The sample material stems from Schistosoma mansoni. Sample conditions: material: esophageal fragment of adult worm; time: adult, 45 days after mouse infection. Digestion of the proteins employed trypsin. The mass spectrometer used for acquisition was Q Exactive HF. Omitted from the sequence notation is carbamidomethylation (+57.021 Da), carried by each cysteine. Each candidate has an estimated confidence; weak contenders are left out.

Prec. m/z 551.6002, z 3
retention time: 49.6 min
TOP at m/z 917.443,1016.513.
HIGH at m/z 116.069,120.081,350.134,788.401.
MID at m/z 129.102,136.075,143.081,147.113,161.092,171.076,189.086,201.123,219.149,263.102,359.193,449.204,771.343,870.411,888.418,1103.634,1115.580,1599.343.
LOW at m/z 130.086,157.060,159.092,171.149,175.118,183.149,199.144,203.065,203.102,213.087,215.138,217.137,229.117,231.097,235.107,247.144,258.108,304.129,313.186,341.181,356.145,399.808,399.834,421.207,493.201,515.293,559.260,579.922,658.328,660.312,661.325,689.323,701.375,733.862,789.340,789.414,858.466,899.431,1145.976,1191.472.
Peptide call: STSDFVVESWRPDK
Match confidence: very high, 99%
Mods: none; Calculated monoisotopic mass: 1651.7842 Da; Error: -3.3 ppm; Cleavages seen: 9 of 13; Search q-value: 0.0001; Protein match: Titin (A0A5K4F423); Residues: 6294-6307; Order not fixed by the main ion series: S1-T2, S3-F5, P12-D13
Labelled peaks: 120.081 is immonium F, 129.102 is y1-H2O, 130.086 is y1-NH3, 147.113 is y1, 159.092 is immonium W, 161.092 is a2, 171.076 is b2-H2O, 171.149 is int(VV-CO), 189.086 is b2, 199.144 is int(VV), 201.123 is int(VE-CO), 203.065 is int(SD), 213.087 is int(PD), 219.149 is int(FV-CO), 229.117 is int(VE), 235.107 is int(DF-CO), 247.144 is int(FV), 258.108 is b3-H2O, 263.102 is int(DF), 341.181 is y3-H2O, 350.134 is int(SDF), 359.193 is y3, 449.204 is int(SDFV), 515.293 is y4, 559.260 is int(ESWR), 701.375 is y5, 788.401 is y6, 899.431 is y7-H2O, 917.443 is y7, 1016.513 is y8, 1115.580 is y9